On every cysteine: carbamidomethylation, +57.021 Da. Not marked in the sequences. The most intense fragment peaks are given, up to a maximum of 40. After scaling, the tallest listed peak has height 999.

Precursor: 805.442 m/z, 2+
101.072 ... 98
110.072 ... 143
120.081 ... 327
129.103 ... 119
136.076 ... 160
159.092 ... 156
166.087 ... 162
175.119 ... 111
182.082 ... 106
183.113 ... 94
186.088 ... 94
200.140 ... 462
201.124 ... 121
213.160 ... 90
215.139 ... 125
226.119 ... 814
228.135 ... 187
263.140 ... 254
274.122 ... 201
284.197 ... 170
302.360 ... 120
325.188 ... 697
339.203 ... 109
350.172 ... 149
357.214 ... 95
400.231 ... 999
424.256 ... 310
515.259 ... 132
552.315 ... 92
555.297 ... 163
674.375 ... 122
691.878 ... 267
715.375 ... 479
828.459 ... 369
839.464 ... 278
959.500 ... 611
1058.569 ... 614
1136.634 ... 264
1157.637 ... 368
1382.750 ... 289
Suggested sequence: NLPQVVMISIDPQR, almost certain, 99%
Formula: C70H120N20O21S | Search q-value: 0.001 | Residues whose order the peaks leave open: N1-L2, S9-I10, P12-Q13
Fragment matches: 175.119 = y1 +R; 400.231 = y3 +PQ; 515.259 = y4 +D; 715.375 = y6 +SI; 828.459 = y7 +I; 959.500 = y8 +M; 1058.569 = y9 +V; 1157.637 = y10 +V; 1382.750 = y12 +PQ; 691.878 = y12²⁺; 228.135 = b2 +NL; 325.188 = b3 +P; 552.315 = b5 +QV; 200.140 = a2; 183.113 = IS-H2O internal; 201.124 = IS internal; 226.119 = PQ internal; 339.203 = LPQ internal; 424.256 = PQVV internal; 555.297 = PQVVM internal; 101.072 = imm Q

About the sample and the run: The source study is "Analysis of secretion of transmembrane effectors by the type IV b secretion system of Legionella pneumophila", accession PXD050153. Sample origin: Legionella pneumophila. Cleaved with trypsin. Acquisition: HCD on Q Exactive.